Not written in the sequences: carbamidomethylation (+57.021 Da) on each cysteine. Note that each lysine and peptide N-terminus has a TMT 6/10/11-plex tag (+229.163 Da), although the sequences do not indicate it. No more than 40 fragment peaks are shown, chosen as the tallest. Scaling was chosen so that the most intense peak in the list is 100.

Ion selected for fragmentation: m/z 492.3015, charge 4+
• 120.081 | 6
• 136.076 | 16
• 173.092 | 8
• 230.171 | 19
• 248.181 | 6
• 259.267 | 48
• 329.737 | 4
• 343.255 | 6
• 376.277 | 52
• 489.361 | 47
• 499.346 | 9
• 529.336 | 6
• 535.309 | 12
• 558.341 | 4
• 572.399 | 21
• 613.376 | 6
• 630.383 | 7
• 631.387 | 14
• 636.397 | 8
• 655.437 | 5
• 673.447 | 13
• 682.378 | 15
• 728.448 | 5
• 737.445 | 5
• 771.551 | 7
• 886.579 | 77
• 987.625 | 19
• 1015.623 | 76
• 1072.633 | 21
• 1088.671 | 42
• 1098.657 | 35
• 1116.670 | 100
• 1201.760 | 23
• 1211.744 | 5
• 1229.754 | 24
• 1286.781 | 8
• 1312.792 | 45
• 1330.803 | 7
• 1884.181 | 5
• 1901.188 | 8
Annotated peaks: 1116.670 (b(6)) | 886.579 (b(4)) | 1015.623 (b(5)) | 376.277 (y(1)) | 489.361 (y(2)) | 1312.792 (b(8)-H2O) | 1088.671 (a(6)) | 1098.657 (b(6)-H2O) | 1229.754 (b(7)) | 1201.760 (a(7)) | 572.399 (y(3)-CH4SO) | 230.171 (intact tag) | 987.625 (a(5)) | 673.447 (y(4)-CH4SO) | 636.397 (y(3)) | 771.551 (b(3)) | 1330.803 (b(8)) | 1211.744 (b(7)-H2O) | 737.445 (y(4)) | 329.737 (b(2)²⁺)
Ranked matches:
* AKLDETLTM(ox)LK (prob. 0.99)
Monoisotopic mass: 1965.1789 Da
Matched intensity: 74%
From protein: Putative aminopeptidase YsdC (ysdC, P94521)
Position in protein: 2-12
Species: Bacillus subtilis
Order not fixed by the main ion series: A1-K2

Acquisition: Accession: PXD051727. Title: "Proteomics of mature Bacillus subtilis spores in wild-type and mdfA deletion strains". The sample was obtained from Bacillus subtilis PY79. Recorded for this sample: strain: PY79; material: mature spores; extract: high pH reversed-phase peptide fraction; fraction: 5. Digestion was done with trypsin. Instrument | Orbitrap Fusion.